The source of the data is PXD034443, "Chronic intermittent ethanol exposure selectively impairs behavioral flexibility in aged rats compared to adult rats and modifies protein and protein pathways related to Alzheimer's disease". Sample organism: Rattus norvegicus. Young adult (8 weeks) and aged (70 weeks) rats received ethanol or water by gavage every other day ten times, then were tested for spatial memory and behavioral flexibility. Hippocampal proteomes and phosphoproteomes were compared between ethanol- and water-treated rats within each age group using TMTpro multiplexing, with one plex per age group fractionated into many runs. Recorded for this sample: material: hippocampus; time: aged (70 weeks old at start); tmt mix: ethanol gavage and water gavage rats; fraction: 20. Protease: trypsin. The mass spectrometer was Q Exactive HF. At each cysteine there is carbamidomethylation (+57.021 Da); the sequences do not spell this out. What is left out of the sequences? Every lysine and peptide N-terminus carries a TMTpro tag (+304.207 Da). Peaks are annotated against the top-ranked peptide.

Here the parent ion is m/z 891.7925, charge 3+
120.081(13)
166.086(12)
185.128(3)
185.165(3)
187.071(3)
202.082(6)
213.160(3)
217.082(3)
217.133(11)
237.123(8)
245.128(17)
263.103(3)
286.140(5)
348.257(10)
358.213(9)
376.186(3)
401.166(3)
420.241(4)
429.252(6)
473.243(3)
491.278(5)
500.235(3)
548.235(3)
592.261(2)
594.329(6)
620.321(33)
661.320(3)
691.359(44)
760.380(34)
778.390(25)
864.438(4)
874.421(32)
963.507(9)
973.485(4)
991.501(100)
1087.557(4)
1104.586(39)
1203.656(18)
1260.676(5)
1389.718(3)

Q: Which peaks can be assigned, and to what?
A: 120.081 = F immonium, 166.086 = y1, 185.128 = int IA, 185.165 = int VL-CO, 187.071 = int GE, 202.082 = int SN, 213.160 = int VL, 217.082 = int DT, 217.133 = int PF-CO, 237.123 = y2, 245.128 = int PF, 263.103 = int DF, 286.140 = int VGE, 358.213 = int PFI, 376.186 = int DFL, 401.166 = int GEVD, 420.241 = b1, 429.252 = int PFIA, 491.278 = b2, 594.329 = y5, 620.321 = b3, 691.359 = b4, 760.380 = b5-H2O, 778.390 = b5, 874.421 = b6-H2O, 963.507 = a7, 973.485 = b7-H2O, 991.501 = b7, 1087.557 = b8-NH3, 1104.586 = b8, 1203.656 = b9, 1260.676 = b10, 1389.718 = b11

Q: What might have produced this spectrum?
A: DAEASNVLVGEVDFLDTPFIAF 99%

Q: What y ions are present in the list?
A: y1, y2 and y5.

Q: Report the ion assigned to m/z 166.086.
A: m/z 166.086 represents y1, namely the last residue (F), charge 1+.

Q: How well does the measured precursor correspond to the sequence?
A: A theoretical m/z of 891.7921 puts the error at +0.4 ppm.

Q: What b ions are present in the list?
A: b1, b2, b3, b4, b5, b7, b8, b9, b10 and b11.